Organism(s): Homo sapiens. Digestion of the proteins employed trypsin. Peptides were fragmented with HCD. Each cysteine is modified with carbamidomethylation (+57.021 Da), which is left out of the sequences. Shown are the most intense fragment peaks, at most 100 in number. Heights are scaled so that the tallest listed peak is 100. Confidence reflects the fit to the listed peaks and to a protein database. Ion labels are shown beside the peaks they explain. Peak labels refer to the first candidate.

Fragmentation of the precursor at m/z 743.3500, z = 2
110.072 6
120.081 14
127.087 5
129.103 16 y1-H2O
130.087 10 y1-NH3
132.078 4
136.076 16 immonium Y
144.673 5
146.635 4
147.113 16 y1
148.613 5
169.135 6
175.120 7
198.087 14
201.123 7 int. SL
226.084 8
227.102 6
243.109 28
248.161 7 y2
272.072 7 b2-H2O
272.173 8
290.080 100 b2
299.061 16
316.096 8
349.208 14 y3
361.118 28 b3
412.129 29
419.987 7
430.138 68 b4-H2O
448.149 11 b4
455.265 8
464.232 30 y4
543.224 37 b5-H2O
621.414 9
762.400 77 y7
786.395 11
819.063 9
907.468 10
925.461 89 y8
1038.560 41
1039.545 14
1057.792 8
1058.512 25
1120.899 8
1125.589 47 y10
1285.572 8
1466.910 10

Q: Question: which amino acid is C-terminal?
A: Residue: lysine (K).

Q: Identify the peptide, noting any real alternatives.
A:
  (carb)-N(deam)MASLYGQLDTTK (confidence 99%)

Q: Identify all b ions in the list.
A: b2, b3 and b4.

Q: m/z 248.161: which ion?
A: The peak at m/z 248.161 is the ion y2, which here means the last 2 residues (TK), charge 1+.

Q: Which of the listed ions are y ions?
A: y1, y2, y3, y4, y7, y8 and y10.

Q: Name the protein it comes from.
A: Netrin-G1 (NTNG1, Q9Y2I2), residues 239 to 251.